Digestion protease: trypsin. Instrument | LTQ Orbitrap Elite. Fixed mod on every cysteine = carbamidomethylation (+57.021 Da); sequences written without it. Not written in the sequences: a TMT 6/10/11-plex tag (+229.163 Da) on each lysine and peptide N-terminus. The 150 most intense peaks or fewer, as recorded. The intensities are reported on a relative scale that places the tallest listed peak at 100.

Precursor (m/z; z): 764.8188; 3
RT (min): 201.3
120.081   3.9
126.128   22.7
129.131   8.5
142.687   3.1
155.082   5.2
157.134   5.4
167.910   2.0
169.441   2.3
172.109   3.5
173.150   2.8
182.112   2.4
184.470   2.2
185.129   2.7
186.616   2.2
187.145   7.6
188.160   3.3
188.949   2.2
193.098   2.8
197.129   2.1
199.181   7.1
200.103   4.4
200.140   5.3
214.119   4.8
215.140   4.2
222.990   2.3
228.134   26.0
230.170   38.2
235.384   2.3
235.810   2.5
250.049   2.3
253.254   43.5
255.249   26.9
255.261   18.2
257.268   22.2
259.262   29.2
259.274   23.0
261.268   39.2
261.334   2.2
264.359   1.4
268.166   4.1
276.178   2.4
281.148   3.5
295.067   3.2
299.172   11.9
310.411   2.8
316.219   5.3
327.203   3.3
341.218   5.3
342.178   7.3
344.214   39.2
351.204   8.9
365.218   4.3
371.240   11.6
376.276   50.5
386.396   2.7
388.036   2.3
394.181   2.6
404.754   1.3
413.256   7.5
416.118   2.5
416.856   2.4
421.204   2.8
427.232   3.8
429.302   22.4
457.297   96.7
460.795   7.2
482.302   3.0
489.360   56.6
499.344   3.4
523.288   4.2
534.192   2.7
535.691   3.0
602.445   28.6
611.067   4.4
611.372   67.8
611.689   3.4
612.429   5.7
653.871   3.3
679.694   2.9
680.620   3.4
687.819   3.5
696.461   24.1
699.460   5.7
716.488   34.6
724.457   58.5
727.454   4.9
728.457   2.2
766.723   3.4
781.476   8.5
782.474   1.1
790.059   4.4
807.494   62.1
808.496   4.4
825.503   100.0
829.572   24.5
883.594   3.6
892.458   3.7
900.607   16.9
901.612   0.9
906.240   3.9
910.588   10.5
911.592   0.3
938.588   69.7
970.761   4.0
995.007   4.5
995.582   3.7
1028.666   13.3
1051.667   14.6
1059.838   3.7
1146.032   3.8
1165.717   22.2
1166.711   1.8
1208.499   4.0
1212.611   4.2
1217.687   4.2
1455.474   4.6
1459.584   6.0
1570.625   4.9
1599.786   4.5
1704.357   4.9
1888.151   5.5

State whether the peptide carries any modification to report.
Nope.

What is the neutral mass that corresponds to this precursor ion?
By the relation M = (m/z − 1.00728) × 3, M is 2291.435 Da.

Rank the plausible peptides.
NIPGITLINVQALNLLK - secure, 99%

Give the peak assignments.
376.28 y1 +K, 489.36 y2 +L, 602.45 y3 +L, 716.49 y4 +N, 829.57 y5 +L, 900.61 y6 +A, 1028.67 y7 +Q, 344.21 b1 +N, 457.30 b2 +I, 611.37 b4 +PG, 724.46 b5 +I, 825.50 b6 +T, 938.59 b7 +L, 1051.67 b8 +I, 1165.72 b9 +N, 699.46 y4-NH3, 807.49 b6-H2O, 316.22 a1, 429.30 a2, 696.46 a5, 910.59 a7, 155.08 int. PG, 157.13 int. AL-CO, 172.11 int. QA-CO, 185.13 int. AL, 187.15 int. IT-CO, 197.13 int. IT-H2O, 200.10 int. QA, 200.14 int. IN-CO, 214.12 int. NV, 215.14 int. IT, 228.13 int. IN, 268.17 int. IPG, 299.17 int. VQA, 327.20 int. INV, 341.22 int. LIN, 342.18 int. NVQ, 427.23 int. QALN, 230.17 whole tag, 126.13 tag reporter, 129.13 tag reporter, 808.50 b6-H2O M+1, 901.61 y6 M+1, 911.59 a7 M+1, 1166.71 b9 M+1

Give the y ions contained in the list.
y1, y2, y3, y4, y5, y6 and y7.